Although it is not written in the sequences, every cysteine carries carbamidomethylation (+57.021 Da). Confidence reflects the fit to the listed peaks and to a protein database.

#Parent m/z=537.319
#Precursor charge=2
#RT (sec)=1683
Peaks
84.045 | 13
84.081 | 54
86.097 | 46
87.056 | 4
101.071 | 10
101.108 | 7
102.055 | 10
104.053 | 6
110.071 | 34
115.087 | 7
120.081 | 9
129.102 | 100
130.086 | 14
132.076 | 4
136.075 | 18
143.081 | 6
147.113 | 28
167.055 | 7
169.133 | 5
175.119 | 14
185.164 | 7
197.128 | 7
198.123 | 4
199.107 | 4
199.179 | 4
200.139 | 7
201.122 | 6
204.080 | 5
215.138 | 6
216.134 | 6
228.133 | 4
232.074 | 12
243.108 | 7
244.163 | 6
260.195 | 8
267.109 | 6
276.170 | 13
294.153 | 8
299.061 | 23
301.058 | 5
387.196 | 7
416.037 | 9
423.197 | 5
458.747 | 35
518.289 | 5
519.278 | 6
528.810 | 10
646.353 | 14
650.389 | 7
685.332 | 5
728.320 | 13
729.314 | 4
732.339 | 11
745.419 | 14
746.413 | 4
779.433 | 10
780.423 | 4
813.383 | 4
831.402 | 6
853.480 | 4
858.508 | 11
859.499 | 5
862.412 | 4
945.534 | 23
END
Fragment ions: y1 at 175.119 | y2 at 276.170 | y4 at 518.289 | y5 at 646.353 | y6 at 745.419 | y7 at 858.508 | y8 at 945.534 | b2 at 216.134 | y3-H2O at 387.196 | b2-H2O at 198.123 | b2-NH3 at 199.107 | a1 at 101.108 | precursor-NH3²⁺ at 528.810 | imm(E-H2O) at 84.045 | imm(K-NH3) at 84.081 | imm(L/I) at 86.097 | imm(Q) at 101.071 | imm(E) at 102.055
Possible identities:
1) KSLVQLETR [99%]
Modified residues: none; Elemental formula: C46H84N14O15; Calculated monoisotopic mass: 1072.6241 Da; Backbone bonds with an ion: 7 of 8; Protein's organism: Nasonia vitripennis; Neutral mass: 1072.623 Da
Probably mixed in: GVHEYVQLK (2+), giving y1 at 147.113 | y2 at 260.195 | b3 at 294.153 | b4 at 423.197 | y5 at 650.389 | b6 at 685.332 | y6 at 779.433 | b7 at 813.383

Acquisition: The analysed material came from Nasonia vitripennis. Cleaved with trypsin. The instrument in this experiment was Q Exactive HF.